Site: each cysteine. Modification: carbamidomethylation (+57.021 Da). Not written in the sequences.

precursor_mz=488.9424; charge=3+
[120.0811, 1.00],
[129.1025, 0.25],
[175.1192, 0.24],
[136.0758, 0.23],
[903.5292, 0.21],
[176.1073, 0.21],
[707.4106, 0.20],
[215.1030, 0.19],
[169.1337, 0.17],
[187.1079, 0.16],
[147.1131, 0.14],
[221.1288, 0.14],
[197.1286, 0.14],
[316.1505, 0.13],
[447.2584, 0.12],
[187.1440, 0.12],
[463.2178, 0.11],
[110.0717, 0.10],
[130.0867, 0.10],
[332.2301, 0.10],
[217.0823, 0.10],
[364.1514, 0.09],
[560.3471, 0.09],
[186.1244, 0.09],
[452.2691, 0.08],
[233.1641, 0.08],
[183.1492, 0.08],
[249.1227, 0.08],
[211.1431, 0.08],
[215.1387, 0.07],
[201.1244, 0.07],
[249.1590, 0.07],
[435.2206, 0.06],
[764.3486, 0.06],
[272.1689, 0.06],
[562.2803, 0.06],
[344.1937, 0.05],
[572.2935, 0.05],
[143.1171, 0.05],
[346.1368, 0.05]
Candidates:
#1 FTDVVPVFLDGKK [confident, 99%]
Molecular formula: C70H109N15O19; Mass error: +2.0 ppm; Bonds covered: 9 of 12; Source protein: Probable 3-ketoacyl-CoA thiolase (hadb-1, P34255); Species: Caenorhabditis elegans; Precursor neutral mass: 1463.805 Da
Matched peaks: {"147.1131": "y1", "332.2301": "y3", "447.2584": "y4", "560.3471": "y5", "707.4106": "y6", "903.5292": "y8", "452.2691": "y8++", "249.1227": "b2", "364.1514": "b3", "463.2178": "b4", "562.2803": "b5", "129.1025": "y1-H2O", "130.0867": "y1-NH3", "346.1368": "b3-H2O", "221.1288": "a2", "169.1337": "int VP-CO", "186.1244": "int GK", "187.1079": "int DV-CO", "197.1286": "int VP", "215.1030": "int DV", "217.0823": "int TD", "316.1505": "int TDV", "120.0811": "imm. F"}

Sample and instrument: The study's record names Caenorhabditis elegans and Homo sapiens. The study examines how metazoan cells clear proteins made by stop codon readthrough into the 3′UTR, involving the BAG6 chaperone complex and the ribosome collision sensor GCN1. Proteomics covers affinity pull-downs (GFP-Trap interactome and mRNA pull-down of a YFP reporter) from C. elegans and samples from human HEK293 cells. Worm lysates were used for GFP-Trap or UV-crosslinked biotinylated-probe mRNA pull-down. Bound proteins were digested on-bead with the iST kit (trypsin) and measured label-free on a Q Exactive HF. Cleaved with trypsin. Setup: Q Exactive HF, HCD.